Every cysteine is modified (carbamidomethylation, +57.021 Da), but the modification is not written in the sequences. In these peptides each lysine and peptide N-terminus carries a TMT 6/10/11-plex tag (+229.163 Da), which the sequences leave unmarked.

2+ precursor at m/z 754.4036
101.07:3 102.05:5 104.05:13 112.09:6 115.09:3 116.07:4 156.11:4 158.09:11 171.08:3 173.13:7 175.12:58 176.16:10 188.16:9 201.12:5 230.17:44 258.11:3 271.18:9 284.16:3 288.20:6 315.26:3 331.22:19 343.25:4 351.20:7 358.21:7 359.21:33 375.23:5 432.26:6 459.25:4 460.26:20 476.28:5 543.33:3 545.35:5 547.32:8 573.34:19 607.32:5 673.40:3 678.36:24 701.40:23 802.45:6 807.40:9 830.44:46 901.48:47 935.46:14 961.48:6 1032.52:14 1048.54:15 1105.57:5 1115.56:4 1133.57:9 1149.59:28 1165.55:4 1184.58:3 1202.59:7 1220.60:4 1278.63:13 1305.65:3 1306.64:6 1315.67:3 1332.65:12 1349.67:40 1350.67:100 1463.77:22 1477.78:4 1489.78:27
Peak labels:
- 175.12: y1
- 288.20: y2
- 375.23: y3
- 476.28: y4
- 607.32: y5
- 678.36: y6
- 807.40: y7
- 935.46: y8
- 1048.54: y9
- 1149.59: y10
- 359.21: b1
- 460.26: b2
- 573.34: b3
- 701.40: b4
- 830.44: b5
- 901.48: b6
- 1032.52: b7
- 1133.57: b8
- 1220.60: b9
- 158.09: y1-NH3
- 271.18: y2-NH3
- 358.21: y3-NH3
- 459.25: y4-NH3
- 1115.56: b8-H2O
- 1202.59: b9-H2O
- 1315.67: b10-H2O
- 331.22: a1
- 432.26: a2
- 545.35: a3
- 673.40: a4
- 802.45: a5
- 1105.57: a8
- 173.13: internal SL-CO
- 201.12: internal SL
- 258.11: internal QE
- 101.07: imm Q
- 102.05: imm E
- 104.05: imm M
- 112.09: imm R-NH3
- 230.17: tag ion
Suggested sequence: ETLQEAMTSLR
Reliability: almost certain
Mods: only the fixed ones
Monoisotopic mass: 1506.7915 Da
Mass error: +0.8 ppm
Bonds covered: 10 of 10
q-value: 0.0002
Taxon: Nematostella vectensis
Stretches of unproven order: none

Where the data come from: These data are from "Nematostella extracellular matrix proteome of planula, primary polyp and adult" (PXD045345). Species: Nematostella vectensis. The sample: material: decellularized mesoglea (extracellular matrix). Protein digestion was performed with trypsin. Source instrument: Q Exactive.